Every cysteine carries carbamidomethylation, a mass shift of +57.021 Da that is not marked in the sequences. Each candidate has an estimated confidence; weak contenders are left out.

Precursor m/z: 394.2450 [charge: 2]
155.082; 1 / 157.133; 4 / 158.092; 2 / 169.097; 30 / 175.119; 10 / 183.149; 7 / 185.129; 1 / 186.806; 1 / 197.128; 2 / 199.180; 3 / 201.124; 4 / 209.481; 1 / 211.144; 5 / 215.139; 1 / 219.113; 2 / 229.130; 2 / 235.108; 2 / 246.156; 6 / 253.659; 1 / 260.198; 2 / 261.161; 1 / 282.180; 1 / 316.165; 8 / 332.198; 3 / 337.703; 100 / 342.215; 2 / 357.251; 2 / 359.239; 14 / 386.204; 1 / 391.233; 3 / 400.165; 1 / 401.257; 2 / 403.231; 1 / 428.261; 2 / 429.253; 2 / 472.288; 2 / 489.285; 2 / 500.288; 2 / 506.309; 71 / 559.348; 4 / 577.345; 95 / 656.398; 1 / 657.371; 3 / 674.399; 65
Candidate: IPAFLAR [99%]
Modified residues: none; Chemical formula: C38H62N10O8; Monoisotopic mass: 786.4752 Da; Share of listed intensity explained: 93%; Bonds covered: 6 of 6; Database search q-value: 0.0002; Protein match: Ferrous iron transport protein B (feoB, O67296); Protein positions: 553-559; Taxon: Aquifex aeolicus; Observed mass: 786.475 Da; Stretches of unproven order: none
Marked peaks: y6^2 (337.703) | y5 (577.345) | y4 (506.309) | y6 (674.399) | int. PA (169.097) | y3 (359.239) | y1 (175.119) | int. PAF (316.165) | a2 (183.149) | y2 (246.156) | b2 (211.144) | int. LA-CO (157.133) | y6-NH3 (657.371) | int. AFL (332.198) | int. PAFLA (500.288) | b4 (429.253) | a4 (401.257) | y4-NH3 (489.285) | y3-NH3 (342.215) | y1-NH3 (158.092) | int. AF (219.113) | y2-NH3 (229.130) | y4^2 (253.659) | int. LA (185.129) | b3 (282.180) | int. AFLA (403.231) | int. FL (261.161)

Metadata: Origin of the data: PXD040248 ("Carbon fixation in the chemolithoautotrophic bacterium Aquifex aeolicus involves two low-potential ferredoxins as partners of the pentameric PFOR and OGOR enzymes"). Sampled organism(s): Aquifex aeolicus. The sample: strain: VF5; material: cells; medium: SME mineral medium with thiosulfate under H2/CO2; time: late exponential phase; extract: total protein extract (5% SDS), S-Trap digestion. Proteolysis: trypsin. Setup: Q Exactive, HCD.